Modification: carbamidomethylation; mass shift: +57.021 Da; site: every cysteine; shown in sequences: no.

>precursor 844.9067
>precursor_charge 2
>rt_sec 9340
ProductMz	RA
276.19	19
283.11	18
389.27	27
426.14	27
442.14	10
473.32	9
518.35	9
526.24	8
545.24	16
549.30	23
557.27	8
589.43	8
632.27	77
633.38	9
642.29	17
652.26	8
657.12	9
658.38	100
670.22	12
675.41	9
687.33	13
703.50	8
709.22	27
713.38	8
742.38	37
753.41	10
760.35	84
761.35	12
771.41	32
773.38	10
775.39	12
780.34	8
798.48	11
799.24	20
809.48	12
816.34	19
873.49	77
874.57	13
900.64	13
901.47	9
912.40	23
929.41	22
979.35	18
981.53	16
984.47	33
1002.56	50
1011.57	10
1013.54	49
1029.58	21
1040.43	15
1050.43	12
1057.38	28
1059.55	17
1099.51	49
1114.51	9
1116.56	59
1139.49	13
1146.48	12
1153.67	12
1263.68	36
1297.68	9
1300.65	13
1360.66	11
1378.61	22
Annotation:
276.19 → y2
389.27 → y3
518.35 → y4
632.27 → y5
760.35 → y6
873.49 → y7
1002.56 → y8
1116.56 → y9
1263.68 → y10
1378.61 → y11
771.41 → y12^2
426.14 → b3
687.33 → b5
816.34 → b6
929.41 → b7
1057.38 → b8
1300.65 → b10
1099.51 → y9-NH3
1360.66 → y11-H2O
670.22 → b5-NH3
799.24 → b6-NH3
912.40 → b7-NH3
1040.43 → b8-NH3
283.11 → a2
545.24 → a4
633.38 → y5 iso1
761.35 → y6 iso1
874.57 → y7 iso1
Rank 1: FYDFNEIQNEITR
Match confidence: 0.99
Mods: none | Chemical formula: C76H109N19O25 | Calculated mass: 1687.7842 Da | Bond coverage: 11 of 12 | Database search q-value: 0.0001 | Measured neutral mass: 1687.799 Da | Stretches of unproven order: T12-R13

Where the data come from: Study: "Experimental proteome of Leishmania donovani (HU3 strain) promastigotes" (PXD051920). Origin (species): Leishmania donovani. The sample: strain: HU3; material: promastigote cells; time: mid-logarithmic growth phase; medium: RPMI with 10% fetal bovine serum and hemin. Digestion protease: trypsin. Data acquired on LTQ Orbitrap Velos. Fragments were measured at unit resolution, so match them within 0.5 m/z.